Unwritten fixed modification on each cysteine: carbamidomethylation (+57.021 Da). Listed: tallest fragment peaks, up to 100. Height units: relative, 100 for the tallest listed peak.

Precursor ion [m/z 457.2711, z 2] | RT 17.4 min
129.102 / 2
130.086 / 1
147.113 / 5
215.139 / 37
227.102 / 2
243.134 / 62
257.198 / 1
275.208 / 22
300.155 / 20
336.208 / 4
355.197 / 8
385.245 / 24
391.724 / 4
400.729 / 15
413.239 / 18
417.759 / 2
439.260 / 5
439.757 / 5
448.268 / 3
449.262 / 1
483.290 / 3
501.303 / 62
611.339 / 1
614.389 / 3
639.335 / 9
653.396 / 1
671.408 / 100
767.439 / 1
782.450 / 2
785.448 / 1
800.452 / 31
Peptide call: IEGIPEKK
Chance of being right: 99%
Elemental formula: C41H72N10O13; Theoretical neutral mass: 912.5280 Da; Error: -0.4 ppm; Matched intensity: 96%; Measured neutral mass: 912.528 Da; Order not fixed by the main ion series: P5-E6
Peaks accounted for:
y1	147.113
y2	275.208
y4	501.303
y5	614.389
y6	671.408
y6++	336.208
y7	800.452
y7++	400.729
b2	243.134
b3	300.155
b4	413.239
b6	639.335
y1-H2O	129.102
y1-NH3	130.086
y2-H2O	257.198
y4-H2O	483.290
y6-H2O	653.396
y7-H2O++	391.724
a2	215.139
a4	385.245
a6	611.339
prec-H2O++	448.268
internal PE	227.102
internal PEK	355.197

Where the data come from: Conditions of this sample: run type: standard. The data were collected using HCD fragmentation. The sample consists of synthetic peptides.